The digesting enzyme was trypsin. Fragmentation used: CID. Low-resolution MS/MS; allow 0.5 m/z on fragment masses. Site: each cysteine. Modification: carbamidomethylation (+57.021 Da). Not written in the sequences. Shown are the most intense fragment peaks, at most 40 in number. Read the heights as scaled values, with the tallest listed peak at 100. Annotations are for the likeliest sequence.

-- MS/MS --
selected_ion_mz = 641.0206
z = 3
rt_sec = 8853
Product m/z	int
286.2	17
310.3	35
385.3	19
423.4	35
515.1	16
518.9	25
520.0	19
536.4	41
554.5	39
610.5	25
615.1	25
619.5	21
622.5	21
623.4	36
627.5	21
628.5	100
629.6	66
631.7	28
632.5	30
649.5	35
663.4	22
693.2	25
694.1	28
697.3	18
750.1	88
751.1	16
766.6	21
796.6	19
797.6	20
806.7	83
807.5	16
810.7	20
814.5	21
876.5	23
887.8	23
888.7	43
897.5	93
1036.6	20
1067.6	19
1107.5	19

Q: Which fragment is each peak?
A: 310.3: y2, 423.4: y3, 518.9: y8^2, 536.4: y4, 554.5: y9^2, 628.5: b6, 632.5: y5-NH3, 649.5: y5, 697.3: b7-H2O, 750.1: b14^2, 806.7: b15^2, 814.5: b8, 876.5: y7, 1036.6: y8

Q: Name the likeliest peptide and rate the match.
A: ISQADISVACNLLLLYK
P(correct): 99%

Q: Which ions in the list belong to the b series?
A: b6, b8, b14 and b15.